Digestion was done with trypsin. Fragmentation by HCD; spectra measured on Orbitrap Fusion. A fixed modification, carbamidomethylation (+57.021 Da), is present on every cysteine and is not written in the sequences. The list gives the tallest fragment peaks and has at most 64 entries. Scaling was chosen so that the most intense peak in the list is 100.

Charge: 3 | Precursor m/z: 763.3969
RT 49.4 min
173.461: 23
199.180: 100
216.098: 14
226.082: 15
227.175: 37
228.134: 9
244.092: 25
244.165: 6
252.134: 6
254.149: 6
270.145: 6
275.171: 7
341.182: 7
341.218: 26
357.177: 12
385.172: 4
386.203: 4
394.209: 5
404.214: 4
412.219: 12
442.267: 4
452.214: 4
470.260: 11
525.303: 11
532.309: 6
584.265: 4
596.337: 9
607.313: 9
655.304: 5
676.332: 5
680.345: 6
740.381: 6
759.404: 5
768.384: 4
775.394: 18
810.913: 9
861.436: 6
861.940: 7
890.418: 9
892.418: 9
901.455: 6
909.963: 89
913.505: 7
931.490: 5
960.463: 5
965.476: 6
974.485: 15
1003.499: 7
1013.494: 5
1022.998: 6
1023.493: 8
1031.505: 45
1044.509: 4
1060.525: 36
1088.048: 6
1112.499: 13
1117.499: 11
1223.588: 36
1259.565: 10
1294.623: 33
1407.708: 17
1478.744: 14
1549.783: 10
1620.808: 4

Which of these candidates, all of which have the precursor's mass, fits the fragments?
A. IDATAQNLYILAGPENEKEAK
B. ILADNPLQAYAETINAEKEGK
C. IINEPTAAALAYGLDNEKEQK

Select C (IINEPTAAALAYGLDNEKEQK). Matched b and y ions per candidate: 1 for A, 4 for B and 22 for C.

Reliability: near certain
Fragment assignments: 199.18 a(2), 216.10 int(NE-CO), 226.08 int(NE-H2O), 227.18 b(2), 228.13 int(IN), 244.09 int(NE), 252.13 int(PTA-H2O), 270.15 int(PTA), 275.17 y(2), 341.18 int(PTAA), 341.22 b(3), 357.18 int(INE), 386.20 y(3)-H2O, 404.21 y(3), 412.22 int(PTAAA), 442.27 a(4), 470.26 b(4), 525.30 int(PTAAAL), 532.31 y(4), 775.39 y(6), 810.91 y(15)^2+, 861.44 y(16)^2+, 861.94 y(16)^2+ isotope, 890.42 y(7), 901.46 y(17)-NH3^2+, 909.96 y(17)^2+, 965.48 y(18)-H2O^2+, 974.49 y(18)^2+, 1003.50 y(8), 1023.00 y(19)-NH3^2+, 1023.49 y(19)-NH3^2+ isotope, 1031.51 y(19)^2+, 1060.53 y(9), 1088.05 y(20)^2+, 1223.59 y(10), 1294.62 y(11), 1407.71 y(12), 1478.74 y(13), 1549.78 y(14), 1620.81 y(15)